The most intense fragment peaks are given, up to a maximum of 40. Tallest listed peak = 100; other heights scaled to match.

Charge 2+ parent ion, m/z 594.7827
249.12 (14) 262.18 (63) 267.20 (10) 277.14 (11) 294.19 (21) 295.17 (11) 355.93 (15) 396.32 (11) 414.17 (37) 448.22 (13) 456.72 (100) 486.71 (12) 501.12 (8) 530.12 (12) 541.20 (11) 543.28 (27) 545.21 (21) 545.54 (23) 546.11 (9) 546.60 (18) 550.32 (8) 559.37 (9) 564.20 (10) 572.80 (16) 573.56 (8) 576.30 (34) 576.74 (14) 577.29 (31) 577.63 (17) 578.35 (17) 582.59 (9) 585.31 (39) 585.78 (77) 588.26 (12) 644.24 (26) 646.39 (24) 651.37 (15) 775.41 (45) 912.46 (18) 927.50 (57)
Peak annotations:
456.72: y8++
585.78: precursor-H2O++
262.18: y2+
927.50: b8+
775.41: y7+
414.17: b3+
543.28: b4+
644.24: b5+
646.39: y6+
545.21: y5+
912.46: y8+
249.12: a2+
448.22: y4+
396.32: b3-H2O+
277.14: b2+
ID: YIHETPADSR
Assignment confidence: 99%
Next best: none
Chemical formula: C51H77N15O18; Monoisotopic mass: 1187.5571 Da; Precursor mass error: -5.3 ppm; Matched intensity: 58%; Cleavages seen: 6 of 9; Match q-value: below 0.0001; Protein match: NADP-dependent oxidoreductase domain-containing protein (AB1Y20_005318, A0AB34J3Y8)

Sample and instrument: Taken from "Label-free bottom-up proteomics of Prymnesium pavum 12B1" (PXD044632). Species: Prymnesium parvum. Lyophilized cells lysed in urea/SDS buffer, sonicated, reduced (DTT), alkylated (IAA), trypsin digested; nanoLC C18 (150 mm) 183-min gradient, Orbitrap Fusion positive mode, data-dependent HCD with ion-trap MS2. Recorded for this sample: strain: 12B1; material: lyophilized cell pellet; extract: tryptic peptides (urea/SDS lysate). The peptides come from proteins digested with trypsin. Fragmentation by CID; spectra measured on Orbitrap Fusion. Fragment tolerance: 0.5 m/z.